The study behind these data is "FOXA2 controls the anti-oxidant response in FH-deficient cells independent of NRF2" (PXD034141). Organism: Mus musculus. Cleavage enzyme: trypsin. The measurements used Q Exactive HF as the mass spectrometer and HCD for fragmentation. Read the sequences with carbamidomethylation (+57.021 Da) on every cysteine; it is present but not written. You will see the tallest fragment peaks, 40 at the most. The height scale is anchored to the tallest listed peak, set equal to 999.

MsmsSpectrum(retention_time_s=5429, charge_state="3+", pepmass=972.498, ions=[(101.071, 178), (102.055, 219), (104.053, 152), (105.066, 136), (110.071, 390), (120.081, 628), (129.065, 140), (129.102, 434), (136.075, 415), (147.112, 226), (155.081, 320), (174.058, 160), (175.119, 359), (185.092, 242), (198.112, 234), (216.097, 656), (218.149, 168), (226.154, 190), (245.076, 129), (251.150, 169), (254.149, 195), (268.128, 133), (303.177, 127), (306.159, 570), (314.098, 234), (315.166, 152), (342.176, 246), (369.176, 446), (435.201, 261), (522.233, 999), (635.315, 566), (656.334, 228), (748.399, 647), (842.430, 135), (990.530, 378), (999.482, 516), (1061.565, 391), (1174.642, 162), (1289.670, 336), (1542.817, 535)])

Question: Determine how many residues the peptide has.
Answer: 27 residues in total.

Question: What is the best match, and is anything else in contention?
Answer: SQVGGQVSVEVDSTPGVDLAK(gg)ILSEMR (90%)

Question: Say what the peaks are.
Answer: 101.071 = Imm-Q; 102.055 = Imm-E; 104.053 = Imm-M; 155.081 = int. PG; 175.119 = y1; 216.097 = b2; 254.149 = int. PGV; 306.159 = y2; 315.166 = b3; 342.176 = int. QVGG; 369.176 = int. PGVD; 435.201 = y3; 522.233 = y4; 635.315 = y5; 656.334 = b7; 748.399 = y6; 842.430 = b9; 990.530 = y7; 1061.565 = y8; 1174.642 = y9; 1289.670 = y10; 1542.817 = y13

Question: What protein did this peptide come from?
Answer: Keratin, type I cytoskeletal 19 (Krt19, P19001), residues 230 to 256.